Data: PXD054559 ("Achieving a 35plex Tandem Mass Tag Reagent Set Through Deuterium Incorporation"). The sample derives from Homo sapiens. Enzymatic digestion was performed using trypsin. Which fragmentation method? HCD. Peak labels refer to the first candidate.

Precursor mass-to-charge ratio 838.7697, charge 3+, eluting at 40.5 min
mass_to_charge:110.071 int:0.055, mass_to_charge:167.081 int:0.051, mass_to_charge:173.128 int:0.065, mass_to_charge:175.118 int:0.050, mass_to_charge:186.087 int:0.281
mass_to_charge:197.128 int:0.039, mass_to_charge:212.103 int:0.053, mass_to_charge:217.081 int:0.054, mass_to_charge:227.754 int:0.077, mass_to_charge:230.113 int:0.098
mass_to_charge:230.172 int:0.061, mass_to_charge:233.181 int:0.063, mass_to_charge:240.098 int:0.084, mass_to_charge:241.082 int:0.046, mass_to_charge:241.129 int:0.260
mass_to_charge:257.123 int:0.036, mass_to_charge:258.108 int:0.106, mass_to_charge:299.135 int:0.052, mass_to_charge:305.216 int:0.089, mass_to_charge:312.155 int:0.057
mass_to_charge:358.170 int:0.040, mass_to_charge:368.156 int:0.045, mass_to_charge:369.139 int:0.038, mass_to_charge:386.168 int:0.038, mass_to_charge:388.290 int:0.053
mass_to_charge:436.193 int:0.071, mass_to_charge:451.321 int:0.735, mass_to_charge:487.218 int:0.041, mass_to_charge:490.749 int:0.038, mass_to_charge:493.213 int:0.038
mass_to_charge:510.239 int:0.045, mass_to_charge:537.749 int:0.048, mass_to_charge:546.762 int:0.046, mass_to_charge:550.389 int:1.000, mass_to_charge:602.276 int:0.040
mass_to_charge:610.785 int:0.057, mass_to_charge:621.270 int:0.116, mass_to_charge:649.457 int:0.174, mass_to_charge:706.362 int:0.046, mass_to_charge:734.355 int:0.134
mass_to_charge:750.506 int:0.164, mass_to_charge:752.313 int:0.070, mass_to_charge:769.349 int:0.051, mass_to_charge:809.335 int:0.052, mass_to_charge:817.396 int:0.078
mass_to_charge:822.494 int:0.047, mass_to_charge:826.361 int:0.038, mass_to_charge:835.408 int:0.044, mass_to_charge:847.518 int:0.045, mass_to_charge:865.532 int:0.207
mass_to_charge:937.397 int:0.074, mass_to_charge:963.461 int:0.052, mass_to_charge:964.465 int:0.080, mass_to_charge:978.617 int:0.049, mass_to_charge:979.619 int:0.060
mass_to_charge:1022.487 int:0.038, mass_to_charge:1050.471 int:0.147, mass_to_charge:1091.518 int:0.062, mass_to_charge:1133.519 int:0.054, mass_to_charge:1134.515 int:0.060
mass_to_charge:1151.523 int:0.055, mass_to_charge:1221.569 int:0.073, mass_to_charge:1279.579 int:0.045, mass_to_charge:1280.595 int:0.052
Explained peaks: y1 +K(+304.21) 451.32, y2 +V 550.39, y3 +V 649.46, y4 +T 750.51, y5 +D 865.53, y6 +L 978.62, b3 +GAG 186.09, b8 752.31, b9 +G 809.34, b10 +Q 937.40, b11 +I 1050.47, b12 +T 1151.52, b13 +Q 1279.58, y5-18 847.52, b12-18 1133.52, b12-17 1134.52, a11 1022.49, int TQ-18 212.10, int DT 217.08, int TQ 230.11, int QE-18 240.10, int QQ 257.12, int QE 258.11, int TQQ 358.17, int QQE-18 368.16, int QQE 386.17, int TQQE 487.22, imm(H) 110.07, cleaved tag 305.22, y6 13C 979.62
Possible identities:
- GAGM(+15.99)PGQHGQITQQELDTVVK(+304.21) - more likely than not
- GAGMP(+15.99)GQHGQITQQELDTVVK(+304.21) - less likely
Same sequence; the site is what is uncertain.
Source protein: Protein ERGIC-53 (LMAN1, P49257)